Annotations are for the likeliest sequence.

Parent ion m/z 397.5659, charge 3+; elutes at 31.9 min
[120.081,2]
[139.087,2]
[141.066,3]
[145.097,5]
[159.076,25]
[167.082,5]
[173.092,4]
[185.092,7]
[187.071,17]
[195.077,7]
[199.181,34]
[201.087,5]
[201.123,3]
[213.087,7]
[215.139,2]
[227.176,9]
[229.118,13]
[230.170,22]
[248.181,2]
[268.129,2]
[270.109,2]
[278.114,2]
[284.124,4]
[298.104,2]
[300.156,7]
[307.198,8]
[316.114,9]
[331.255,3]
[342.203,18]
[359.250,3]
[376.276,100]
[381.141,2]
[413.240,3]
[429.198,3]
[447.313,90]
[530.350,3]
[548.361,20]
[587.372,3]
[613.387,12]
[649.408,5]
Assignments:
y1 +K(+229.16)	376.276
y2 +A	447.313
y3 +T	548.361
y4 +T	649.408
b2 +LI	227.176
b3 +D	342.203
b4 +A	413.240
y1-NH3	359.250
y3-H2O	530.350
a2	199.181
TA-CO internal	145.097
DA-CO internal	159.076
TA internal	173.092
DA internal	187.071
AE internal	201.087
ID-CO internal	201.123
ID internal	229.118
DAE-H2O internal	298.104
IDA internal	300.156
DAE internal	316.114
IDAE internal	429.198
tag ion	230.170
Interpretation: LIDAETTAK(+229.16)
Confidence in the match: 0.99
Other candidates: none
PTMs: a TMT 6/10/11-plex tag on K9 | Calculated monoisotopic mass: 1189.6757 Da | Mass error: +0.1 ppm | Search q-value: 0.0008 | Order taken from the database: none

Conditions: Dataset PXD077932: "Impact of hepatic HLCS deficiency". organism=Mus musculus. Sample conditions: run type: fraction series; material: liver; genotype: Hlcs floxed; time: 24 h fasted; tmt mix: eGFP-injected control and iCre-injected Hlcs liver knockout; fraction: 21. Peptides were produced with trypsin as the protease. MS/MS on Orbitrap Fusion Lumos, fragmentation by HCD.